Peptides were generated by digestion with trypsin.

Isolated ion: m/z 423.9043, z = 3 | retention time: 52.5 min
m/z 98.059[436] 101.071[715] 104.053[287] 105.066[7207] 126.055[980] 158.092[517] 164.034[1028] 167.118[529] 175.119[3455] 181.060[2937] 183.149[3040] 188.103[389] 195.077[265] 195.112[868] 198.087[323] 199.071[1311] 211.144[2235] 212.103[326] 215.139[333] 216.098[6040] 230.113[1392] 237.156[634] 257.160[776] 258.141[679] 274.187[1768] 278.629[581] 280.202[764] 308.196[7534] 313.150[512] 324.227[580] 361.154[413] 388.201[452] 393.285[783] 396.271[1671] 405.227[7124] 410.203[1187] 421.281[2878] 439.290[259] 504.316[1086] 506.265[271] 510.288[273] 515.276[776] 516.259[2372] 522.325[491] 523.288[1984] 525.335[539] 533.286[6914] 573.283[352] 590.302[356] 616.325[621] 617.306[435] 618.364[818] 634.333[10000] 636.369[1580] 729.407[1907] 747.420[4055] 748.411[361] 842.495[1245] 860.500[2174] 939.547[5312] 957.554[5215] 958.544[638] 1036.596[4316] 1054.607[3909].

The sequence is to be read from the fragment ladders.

The precursor sits at m/z 423.9043 with charge 3+, so the neutral mass is 1268.691 Da.

The y-ion series, read from the C-terminus, with a start of 19.018 (water plus a proton):
y1 175.119: +156.101 = R
y2 274.187: +99.068 = V
y3 405.227: +131.040 = M
y4 533.286: +128.059 = Q
y5 634.333: +101.047 = T
y6 747.420: +113.087 = L/I
y7 860.500: +113.080 = L/I
y8 957.554: +97.054 = P
y9 1054.607: +97.053 = P
Last y ion to MH+: 215.09 = a gap that fits N + T, or Q + S (order open)

In the b series, reading runs from the N-terminus and begins at a proton (1.007):
b2 216.098: +215.091 = a gap that fits N + T, or Q + S (order open)
b3 313.150: +97.052 = P
b4 410.203: +97.053 = P
b5 523.288: +113.085 = L/I
b6 636.369: +113.081 = L/I

The steps fix [gap 215.091]PPLLTQMVR, where a mass stands for residues that they leave open. Any L could be I.

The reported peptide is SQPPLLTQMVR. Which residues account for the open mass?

215.091 = SQ (calculated 215.091)
The peptide's calculated mass is 1268.691 Da.

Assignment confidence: firm, 99%
Peak labels:
ion	m/z
y1	175.119
y2	274.187
y3	405.227
y4	533.286
y5	634.333
y6	747.420
y7	860.500
y8	957.554
y9	1054.607
b2	216.098
b3	313.150
b4	410.203
b5	523.288
b6	636.369
y1-NH3	158.092
y2-NH3	257.160
y3-NH3	388.201
y4-H2O	515.276
y4-NH3	516.259
y5-H2O	616.325
y5-NH3	617.306
y6-H2O	729.407
y7-H2O	842.495
y8-H2O	939.547
y9-H2O	1036.596
b2-H2O	198.087
b2-NH3	199.071
b5-NH3	506.265
b6-H2O	618.364
a2	188.103
int PP-CO	167.118
int PL-CO	183.149
int PP	195.112
int PL	211.144
int TQ-H2O	212.103
int LT	215.139
int TQ	230.113
int PPL	308.196
int PLL	324.227
int TQM	361.154
int PPLL	421.281
int PPLLT	522.325
imm. Q	101.071
imm. M	104.053